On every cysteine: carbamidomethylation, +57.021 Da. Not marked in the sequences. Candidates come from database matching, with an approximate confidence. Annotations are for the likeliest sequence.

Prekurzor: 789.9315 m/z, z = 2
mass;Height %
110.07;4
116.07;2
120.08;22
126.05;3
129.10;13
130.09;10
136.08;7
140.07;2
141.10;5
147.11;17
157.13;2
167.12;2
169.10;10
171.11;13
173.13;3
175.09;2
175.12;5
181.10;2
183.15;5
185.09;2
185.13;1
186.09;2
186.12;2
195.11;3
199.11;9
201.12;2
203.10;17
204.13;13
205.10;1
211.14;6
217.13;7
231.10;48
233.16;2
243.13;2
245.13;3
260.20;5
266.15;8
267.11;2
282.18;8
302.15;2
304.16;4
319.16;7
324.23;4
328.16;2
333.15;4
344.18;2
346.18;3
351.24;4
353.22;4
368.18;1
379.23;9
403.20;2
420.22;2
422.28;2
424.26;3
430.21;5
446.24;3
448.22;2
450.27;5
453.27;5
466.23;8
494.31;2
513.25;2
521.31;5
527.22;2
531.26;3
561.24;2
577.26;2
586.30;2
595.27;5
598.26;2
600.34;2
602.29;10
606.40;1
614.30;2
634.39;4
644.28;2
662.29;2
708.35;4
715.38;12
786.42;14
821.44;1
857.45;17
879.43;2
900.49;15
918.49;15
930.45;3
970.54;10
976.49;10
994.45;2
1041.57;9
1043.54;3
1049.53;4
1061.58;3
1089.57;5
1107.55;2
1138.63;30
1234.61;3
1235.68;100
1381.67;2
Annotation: y1-H2O = 129.10 | y1-NH3 = 130.09 | int(PA-CO) = 141.10 | y1 = 147.11 | int(AL-CO) = 157.13 | int(PP-CO) = 167.12 | int(PA) = 169.10 | int(LG) = 171.11 | int(IP-CO) = 183.15 | int(AL) = 185.13 | int(PP) = 195.11 | a2 = 203.10 | int(IP) = 211.14 | b2 = 231.10 | int(EI) = 243.13 | y2 = 260.20 | int(PPA) = 266.15 | int(GMI) = 302.15 | b3 = 344.18 | int(PALA) = 353.22 | int(IPPA) = 379.23 | y9-H2O++ = 420.22 | int(PALAA) = 424.26 | int(PPALA) = 450.27 | int(PPALAA) = 521.31 | y6 = 602.29 | y7 = 715.38 | y8 = 786.42 | y9 = 857.45 | y10 = 970.54 | y11 = 1041.57 | y12 = 1138.63 | y13 = 1235.68
Call: TEIPPALAALGD(-h2o)GMIK
Assignment confidence: 85%
Could also be: none of these, probability 15%
Modifications: dehydration on D12
Molecular formula: C71H119N17O21S
Precursor error: -0.2 ppm
Intensity explained: 60%
Bonds covered: 11 of 15
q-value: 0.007
Residues whose order the peaks leave open: T1-E2, G11-M14

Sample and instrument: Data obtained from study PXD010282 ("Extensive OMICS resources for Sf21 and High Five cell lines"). Species listed for the study: Spodoptera frugiperda and Trichoplusia ni. Conditions of this sample: strain: Sf21; material: cells; extract: tryptic peptides, high pH reversed-phase prefractionated; method: MaxQuant Andromeda peak list, HCD FTMS. Protein cleavage by trypsin. Fragments with a clear isotope pattern were recalculated as singly charged ions.